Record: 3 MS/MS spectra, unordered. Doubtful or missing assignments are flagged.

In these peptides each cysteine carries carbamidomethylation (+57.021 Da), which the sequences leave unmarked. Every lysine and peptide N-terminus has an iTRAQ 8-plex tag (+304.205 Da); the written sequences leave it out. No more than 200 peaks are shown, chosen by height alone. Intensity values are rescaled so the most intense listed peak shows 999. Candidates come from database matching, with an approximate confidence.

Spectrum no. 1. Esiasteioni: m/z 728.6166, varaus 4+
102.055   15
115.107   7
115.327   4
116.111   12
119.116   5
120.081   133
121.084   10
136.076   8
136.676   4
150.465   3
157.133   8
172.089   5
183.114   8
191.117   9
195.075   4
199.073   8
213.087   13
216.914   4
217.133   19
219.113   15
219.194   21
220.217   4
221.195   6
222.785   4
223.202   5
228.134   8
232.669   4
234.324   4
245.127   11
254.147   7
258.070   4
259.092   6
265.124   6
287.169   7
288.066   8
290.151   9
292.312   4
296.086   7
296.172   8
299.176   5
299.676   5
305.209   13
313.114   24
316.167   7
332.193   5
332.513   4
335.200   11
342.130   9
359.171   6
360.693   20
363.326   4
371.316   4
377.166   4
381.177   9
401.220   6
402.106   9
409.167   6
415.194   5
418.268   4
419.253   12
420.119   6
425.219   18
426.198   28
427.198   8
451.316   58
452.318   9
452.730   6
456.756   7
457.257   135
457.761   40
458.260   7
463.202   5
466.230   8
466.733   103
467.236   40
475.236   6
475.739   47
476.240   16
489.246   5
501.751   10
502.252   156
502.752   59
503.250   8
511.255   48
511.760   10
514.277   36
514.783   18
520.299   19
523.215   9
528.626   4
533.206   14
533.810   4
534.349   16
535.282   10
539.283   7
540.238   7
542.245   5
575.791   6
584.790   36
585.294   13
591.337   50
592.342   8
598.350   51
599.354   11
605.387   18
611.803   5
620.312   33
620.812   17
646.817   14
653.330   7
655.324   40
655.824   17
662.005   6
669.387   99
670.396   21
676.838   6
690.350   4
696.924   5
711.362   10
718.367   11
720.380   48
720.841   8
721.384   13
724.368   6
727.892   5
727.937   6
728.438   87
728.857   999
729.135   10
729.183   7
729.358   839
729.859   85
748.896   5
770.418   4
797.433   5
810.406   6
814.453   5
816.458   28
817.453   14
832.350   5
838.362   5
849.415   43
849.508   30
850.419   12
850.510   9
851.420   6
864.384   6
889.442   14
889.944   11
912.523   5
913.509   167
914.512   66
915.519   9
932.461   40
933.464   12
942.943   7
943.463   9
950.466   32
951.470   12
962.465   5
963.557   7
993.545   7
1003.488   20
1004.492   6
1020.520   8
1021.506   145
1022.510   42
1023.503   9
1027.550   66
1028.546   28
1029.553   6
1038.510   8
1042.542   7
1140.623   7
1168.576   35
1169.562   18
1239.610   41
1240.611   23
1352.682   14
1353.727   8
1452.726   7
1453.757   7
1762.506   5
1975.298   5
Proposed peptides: unassigned
Observed mass: 2910.437 Da

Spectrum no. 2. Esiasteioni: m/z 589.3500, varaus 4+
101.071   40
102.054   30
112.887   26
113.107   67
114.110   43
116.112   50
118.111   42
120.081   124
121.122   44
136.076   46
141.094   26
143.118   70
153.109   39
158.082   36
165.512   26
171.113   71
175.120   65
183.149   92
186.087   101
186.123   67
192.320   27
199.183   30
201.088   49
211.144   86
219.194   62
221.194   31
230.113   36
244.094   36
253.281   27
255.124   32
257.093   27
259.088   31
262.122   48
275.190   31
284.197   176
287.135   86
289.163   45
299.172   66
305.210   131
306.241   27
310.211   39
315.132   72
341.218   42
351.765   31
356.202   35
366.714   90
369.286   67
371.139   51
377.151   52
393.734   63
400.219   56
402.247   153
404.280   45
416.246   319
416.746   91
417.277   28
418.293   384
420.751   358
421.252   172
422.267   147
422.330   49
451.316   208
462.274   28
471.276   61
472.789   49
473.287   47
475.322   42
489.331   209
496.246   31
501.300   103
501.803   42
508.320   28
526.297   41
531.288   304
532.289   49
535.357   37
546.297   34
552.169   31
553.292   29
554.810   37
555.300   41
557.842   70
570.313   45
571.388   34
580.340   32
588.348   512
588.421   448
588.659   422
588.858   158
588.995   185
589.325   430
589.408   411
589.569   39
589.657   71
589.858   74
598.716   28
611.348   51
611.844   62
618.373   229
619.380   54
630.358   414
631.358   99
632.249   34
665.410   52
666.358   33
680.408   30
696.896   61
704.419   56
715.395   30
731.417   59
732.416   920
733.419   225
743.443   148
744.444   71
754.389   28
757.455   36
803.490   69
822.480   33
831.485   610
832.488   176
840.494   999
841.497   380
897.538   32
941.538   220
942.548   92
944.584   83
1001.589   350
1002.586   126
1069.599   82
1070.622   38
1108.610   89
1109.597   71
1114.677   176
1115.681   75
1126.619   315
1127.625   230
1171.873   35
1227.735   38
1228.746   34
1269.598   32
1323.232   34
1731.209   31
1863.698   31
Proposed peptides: {"IAENVLGLIGQTPLVQ(deam)LNR picked at isotope +1": "90%"}
Elemental formula: C98[13C]7H181N28[15N]O31
Monoisotopic mass: 2352.3683 Da
Matched intensity: 62%
Cleavages seen: 18 of 18
Observed mass: 2353.371 Da (M+1 peak)
Ions assigned: 840.494 -> y7, 732.416 -> b4, 831.485 -> b5, 630.358 -> y5, 418.293 -> b1, 841.497 -> y7 M+1, 420.751 -> y7 2+, 1001.589 -> b7, 1126.619 -> y10, 531.288 -> y4, 1127.625 -> y10 M+1, 618.373 -> b3, 733.419 -> b4 M+1, 941.538 -> y8, 489.331 -> b2, 832.488 -> b5 M+1, 284.197 -> internal LGL, 1114.677 -> b8, 421.252 -> y7 2+ M+1, 402.247 -> y3, 743.443 -> y6, 305.210 -> tag ion, 1002.586 -> b7 M+1, 186.087 -> internal GQ, 631.358 -> y5 M+1, 183.149 -> internal PL-CO, 942.548 -> y8 M+1, 1108.610 -> y10-H2O, 211.144 -> internal PL, 287.135 -> internal GQT, 944.584 -> b6, 1069.599 -> y9, 1115.681 -> b8 M+1, 315.132 -> internal AEN, 1109.597 -> y10-NH3, 171.113 -> internal LG, 744.444 -> y6 M+1, 143.118 -> internal LG-CO, 803.490 -> a5, 113.107 -> reporter ion, 299.172 -> internal IGQ, 175.120 -> y1, 611.844 -> y11-NH3 2+, 696.896 -> y13-NH3 2+, 471.276 -> y8 2+, 704.419 -> a4, 400.219 -> internal IGQT, 619.380 -> b3 M+1, 611.348 -> y11-H2O 2+, 116.112 -> reporter ion, 532.289 -> y4 M+1, 201.088 -> internal AE, 289.163 -> y2, 121.122 -> reporter ion, 114.110 -> reporter ion, 341.218 -> internal GLIG, 118.111 -> reporter ion, 555.300 -> y10-NH3 2+, 526.297 -> y9-H2O 2+, 101.071 -> immonium Q, 310.211 -> internal PLV, 554.810 -> y10-H2O 2+, 244.094 -> internal EN, 230.113 -> internal QT, 102.054 -> immonium E, 715.395 -> b4-NH3, 462.274 -> y8-H2O 2+

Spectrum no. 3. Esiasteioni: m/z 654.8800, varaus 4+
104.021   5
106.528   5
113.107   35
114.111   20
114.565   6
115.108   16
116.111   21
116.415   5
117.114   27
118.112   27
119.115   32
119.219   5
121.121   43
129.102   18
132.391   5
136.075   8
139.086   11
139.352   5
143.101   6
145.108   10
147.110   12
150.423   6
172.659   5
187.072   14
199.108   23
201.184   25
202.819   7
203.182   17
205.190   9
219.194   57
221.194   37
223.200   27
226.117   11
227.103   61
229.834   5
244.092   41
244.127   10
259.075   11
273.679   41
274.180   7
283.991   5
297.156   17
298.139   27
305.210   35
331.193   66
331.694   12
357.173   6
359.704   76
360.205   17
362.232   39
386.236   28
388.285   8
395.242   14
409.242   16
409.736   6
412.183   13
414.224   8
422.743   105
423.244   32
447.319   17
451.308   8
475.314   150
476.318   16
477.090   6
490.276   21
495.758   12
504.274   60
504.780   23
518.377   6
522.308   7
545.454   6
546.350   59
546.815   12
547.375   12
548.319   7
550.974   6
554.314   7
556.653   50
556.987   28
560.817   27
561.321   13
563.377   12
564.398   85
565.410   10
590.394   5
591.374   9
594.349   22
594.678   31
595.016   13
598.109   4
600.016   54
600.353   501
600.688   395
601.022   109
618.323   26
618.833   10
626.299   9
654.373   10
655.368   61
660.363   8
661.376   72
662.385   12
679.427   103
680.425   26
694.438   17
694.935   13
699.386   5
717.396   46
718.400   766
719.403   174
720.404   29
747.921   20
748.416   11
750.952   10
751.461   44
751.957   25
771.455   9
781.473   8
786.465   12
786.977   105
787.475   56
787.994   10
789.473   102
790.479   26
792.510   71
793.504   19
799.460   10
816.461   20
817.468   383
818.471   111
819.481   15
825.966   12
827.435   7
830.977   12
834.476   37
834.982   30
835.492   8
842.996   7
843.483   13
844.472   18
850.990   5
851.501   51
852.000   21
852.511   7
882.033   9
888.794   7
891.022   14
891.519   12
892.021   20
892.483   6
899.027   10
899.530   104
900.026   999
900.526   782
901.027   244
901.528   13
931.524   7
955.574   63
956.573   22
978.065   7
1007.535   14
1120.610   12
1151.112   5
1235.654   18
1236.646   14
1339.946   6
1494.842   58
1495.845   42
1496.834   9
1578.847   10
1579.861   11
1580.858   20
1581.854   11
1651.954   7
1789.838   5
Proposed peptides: {"GLADGVPEANKYLDKL picked at isotope +1": "99%"}
Elemental formula: C97[13C]21H195N28[15N]3O34
Monoisotopic mass: 2614.5098 Da
Matched intensity: 75%
Cleavages seen: 14 of 15
Observed mass: 2615.491 Da (M+1 peak)
Ions assigned: 900.026 -> y10 2+, 900.526 -> y10 2+ M+1, 718.400 -> b5, 600.353 -> y10 3+, 600.688 -> y10 3+ M+1, 817.468 -> b6, 901.027 -> y10 2+ M+2, 719.403 -> b5 M+1, 475.314 -> b2, 818.471 -> b6 M+1, 601.022 -> y10 3+ M+2, 786.977 -> y8 2+, 679.427 -> y3, 789.473 -> a6, 564.398 -> y2, 661.376 -> b4, 792.510 -> y4, 955.574 -> y5, 227.103 -> internal PE, 546.350 -> b3, 787.475 -> y8 2+ M+1, 851.501 -> y9 2+, 751.461 -> y7 2+, 121.121 -> reporter ion, 244.092 -> internal ADG, 362.232 -> b1, 305.210 -> tag ion, 113.107 -> reporter ion, 119.115 -> reporter ion, 720.404 -> b5 M+2, 118.112 -> reporter ion, 117.114 -> reporter ion, 298.139 -> internal PEA, 680.425 -> y3 M+1, 790.479 -> a6 M+1, 751.957 -> y7 2+ M+1, 199.108 -> internal PE-CO, 956.573 -> y5 M+1, 116.111 -> reporter ion, 852.000 -> y9 2+ M+1, 892.021 -> y10-H2O 2+ M+2, 114.111 -> reporter ion, 447.319 -> a2, 694.438 -> y6 2+, 476.318 -> b2 M+1, 115.108 -> reporter ion, 819.481 -> b6 M+2, 891.022 -> y10-H2O 2+, 187.072 -> internal AD, 1007.535 -> internal PEANKY, 694.935 -> y6 2+ M+1, 412.183 -> internal PEAN, 901.528 -> y10 2+ M+3, 891.519 -> y10-H2O 2+ M+1, 830.977 -> b11 2+, 662.385 -> b4 M+1, 547.375 -> y2-NH3, 799.460 -> b6-H2O, 136.075 -> immonium Y, 978.065 -> y12 2+, 357.173 -> internal LADG

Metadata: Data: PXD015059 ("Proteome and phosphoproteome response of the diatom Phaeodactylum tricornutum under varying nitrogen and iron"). Taxonomy: Phaeodactylum tricornutum. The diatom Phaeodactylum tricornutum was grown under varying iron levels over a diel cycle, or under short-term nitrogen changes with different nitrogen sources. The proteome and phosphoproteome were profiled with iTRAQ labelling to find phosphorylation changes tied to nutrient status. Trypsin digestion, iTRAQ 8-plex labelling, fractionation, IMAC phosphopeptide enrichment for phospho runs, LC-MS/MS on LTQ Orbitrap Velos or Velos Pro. Proteins were digested with trypsin. Mass spectrometer: LTQ Orbitrap Velos.